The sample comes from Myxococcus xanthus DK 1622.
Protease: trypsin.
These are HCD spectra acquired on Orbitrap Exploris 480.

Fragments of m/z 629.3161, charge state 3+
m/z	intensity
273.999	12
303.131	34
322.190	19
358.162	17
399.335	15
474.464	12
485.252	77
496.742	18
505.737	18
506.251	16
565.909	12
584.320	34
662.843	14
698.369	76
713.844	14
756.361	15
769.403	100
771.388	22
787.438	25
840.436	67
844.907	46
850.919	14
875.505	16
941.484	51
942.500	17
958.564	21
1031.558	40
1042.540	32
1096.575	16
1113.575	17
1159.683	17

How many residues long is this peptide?
17 residues long.

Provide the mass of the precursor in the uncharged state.
Neutral mass: 1884.926 Da; formula: (m/z − 1.00728) × 3.

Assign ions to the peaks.
303.13 b3 | 322.19 y2 | 358.16 internal LED | 485.25 y3 | 584.32 y4 | 662.84 y12-NH3²⁺ | 698.37 y5 | 769.40 y6 | 840.44 y7 | 941.48 y8 | 1042.54 y9 | 1113.58 y10

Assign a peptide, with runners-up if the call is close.
SNTLEDIATTAANVYFR
Probability: 99%

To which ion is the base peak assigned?
At m/z 769.403 the ion is y6, which denotes the last 6 residues (ANVYFR), charge 1+.